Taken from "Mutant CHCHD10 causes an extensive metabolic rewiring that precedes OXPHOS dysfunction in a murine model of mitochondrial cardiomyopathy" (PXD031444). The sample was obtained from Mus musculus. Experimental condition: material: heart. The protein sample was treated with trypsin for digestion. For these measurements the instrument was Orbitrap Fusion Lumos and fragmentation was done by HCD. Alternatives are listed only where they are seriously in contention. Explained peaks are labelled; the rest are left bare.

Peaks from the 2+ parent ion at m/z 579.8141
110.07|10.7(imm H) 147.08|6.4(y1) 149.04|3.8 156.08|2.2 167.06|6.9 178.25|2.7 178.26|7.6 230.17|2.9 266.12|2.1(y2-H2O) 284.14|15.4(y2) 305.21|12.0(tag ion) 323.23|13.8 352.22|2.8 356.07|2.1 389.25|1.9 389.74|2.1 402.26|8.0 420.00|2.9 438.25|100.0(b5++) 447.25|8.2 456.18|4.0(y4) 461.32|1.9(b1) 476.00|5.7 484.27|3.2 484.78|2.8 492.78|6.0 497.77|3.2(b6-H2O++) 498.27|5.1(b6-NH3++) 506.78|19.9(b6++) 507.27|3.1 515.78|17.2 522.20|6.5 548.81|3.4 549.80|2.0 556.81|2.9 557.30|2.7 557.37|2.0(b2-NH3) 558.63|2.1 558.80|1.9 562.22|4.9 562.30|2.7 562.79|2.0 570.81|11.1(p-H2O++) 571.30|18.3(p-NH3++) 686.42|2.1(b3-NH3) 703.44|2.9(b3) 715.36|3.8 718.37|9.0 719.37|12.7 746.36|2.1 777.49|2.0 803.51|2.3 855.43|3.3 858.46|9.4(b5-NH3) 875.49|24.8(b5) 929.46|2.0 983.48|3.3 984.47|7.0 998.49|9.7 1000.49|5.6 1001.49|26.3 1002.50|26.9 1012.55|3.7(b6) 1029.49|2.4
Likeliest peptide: [TMTpro]-RLEGDHQ
How sure: about even, 55%
Alternative assignments: [TMTpro]-RIEGDHQ [less likely, 35%]
Leucine and isoleucine cannot be told apart here.
Precursor neutral mass: 1157.614 Da